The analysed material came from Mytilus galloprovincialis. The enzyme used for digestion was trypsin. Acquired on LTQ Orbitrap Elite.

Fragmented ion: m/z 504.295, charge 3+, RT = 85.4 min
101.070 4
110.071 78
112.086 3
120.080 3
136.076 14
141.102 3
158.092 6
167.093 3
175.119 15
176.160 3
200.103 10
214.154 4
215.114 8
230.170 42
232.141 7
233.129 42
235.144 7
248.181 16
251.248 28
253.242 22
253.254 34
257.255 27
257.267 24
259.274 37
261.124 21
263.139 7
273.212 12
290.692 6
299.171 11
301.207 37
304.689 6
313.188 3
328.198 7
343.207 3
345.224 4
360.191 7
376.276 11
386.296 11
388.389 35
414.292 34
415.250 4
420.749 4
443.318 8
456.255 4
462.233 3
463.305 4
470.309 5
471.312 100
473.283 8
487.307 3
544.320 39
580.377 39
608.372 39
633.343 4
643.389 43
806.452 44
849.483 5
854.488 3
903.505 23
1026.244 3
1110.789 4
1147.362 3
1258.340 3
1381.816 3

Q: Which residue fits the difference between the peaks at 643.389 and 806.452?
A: Observed 163.063, residue mass 163.063, matched to tyrosine (Y).

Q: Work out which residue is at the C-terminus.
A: Residue: arginine (R).

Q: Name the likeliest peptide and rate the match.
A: [+229.1629]-ALGHPYVAQLGR, probability 0.99

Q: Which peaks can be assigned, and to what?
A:
101.070 → imm(Q)
110.071 → imm(H)
112.086 → imm(R-NH3)
136.076 → imm(Y)
158.092 → y1-NH3
175.119 → y1
200.103 → int(AQ)
215.114 → y2-NH3
230.170 → whole tag
232.141 → y2
233.129 → int(PY-CO)
235.144 → int(YV-CO)
261.124 → int(PY)
263.139 → int(YV)
273.212 → a1
299.171 → int(VAQ)
301.207 → b1
304.689 → b4 2+
313.188 → int(AQL)
328.198 → y3-NH3
345.224 → y3
360.191 → int(PYV)
386.296 → a2
414.292 → b2
443.318 → a3
456.255 → y4-NH3
462.233 → int(YVAQ)
471.312 → b3
473.283 → y4
544.320 → y5
580.377 → a4
608.372 → b4
643.389 → y6
806.452 → y7
903.505 → y8

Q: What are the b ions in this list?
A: b1, b2, b3 and b4.

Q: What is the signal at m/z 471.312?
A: At m/z 471.312 the ion is b3, which denotes the first 3 residues (ALG), charge 1+.